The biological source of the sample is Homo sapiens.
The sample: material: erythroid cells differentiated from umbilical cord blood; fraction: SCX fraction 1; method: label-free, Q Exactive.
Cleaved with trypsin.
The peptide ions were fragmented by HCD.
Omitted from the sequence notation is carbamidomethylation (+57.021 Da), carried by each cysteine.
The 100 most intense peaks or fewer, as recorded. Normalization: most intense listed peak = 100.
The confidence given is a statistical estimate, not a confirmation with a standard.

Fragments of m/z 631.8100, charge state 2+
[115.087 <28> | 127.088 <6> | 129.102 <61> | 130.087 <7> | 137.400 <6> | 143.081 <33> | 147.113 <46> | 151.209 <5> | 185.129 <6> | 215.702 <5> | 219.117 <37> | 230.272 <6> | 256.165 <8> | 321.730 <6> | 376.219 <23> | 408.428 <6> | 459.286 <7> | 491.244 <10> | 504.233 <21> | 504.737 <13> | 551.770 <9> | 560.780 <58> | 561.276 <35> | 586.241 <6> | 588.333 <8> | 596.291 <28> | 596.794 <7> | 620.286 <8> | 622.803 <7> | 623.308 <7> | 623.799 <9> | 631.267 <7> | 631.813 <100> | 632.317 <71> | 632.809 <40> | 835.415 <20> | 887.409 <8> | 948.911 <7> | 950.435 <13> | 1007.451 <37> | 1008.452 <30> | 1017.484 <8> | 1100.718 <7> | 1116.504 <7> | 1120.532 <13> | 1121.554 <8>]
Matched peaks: 147.113 -> y1, 376.219 -> y3, 491.244 -> y4, 620.286 -> y5, 835.415 -> y7, 950.435 -> y8, 1007.451 -> y9, 504.233 -> y9(2+), 1120.532 -> y10, 560.780 -> y10(2+), 596.291 -> y11(2+), 143.081 -> b2, 256.165 -> b3, 887.409 -> b9, 1116.504 -> b11, 129.102 -> y1-H2O, 130.087 -> y1-NH3, 551.770 -> y10-H2O(2+), 115.087 -> a2, 622.803 -> parent-H2O(2+), 631.813 -> parent(2+), 185.129 -> int(AL), 504.737 -> y9(2+) M+1, 596.794 -> y11(2+) M+1, 623.308 -> parent-H2O(2+) M+1, 632.317 -> parent(2+) M+1, 1008.452 -> y9 M+1
Top hit: AALGDSKEDTQK
Assignment confidence: 99%
Modifications: none | Molecular formula: C51H87N15O22 | Calculated monoisotopic mass: 1261.6150 Da | Explained intensity: 76% | Source protein: Eukaryotic translation initiation factor 4E transporter (EIF4ENIF1, Q9NRA8) | Protein positions: 721-732 | Measured neutral mass: 1261.605 Da | Order taken from the database: S6-K7, T10-Q11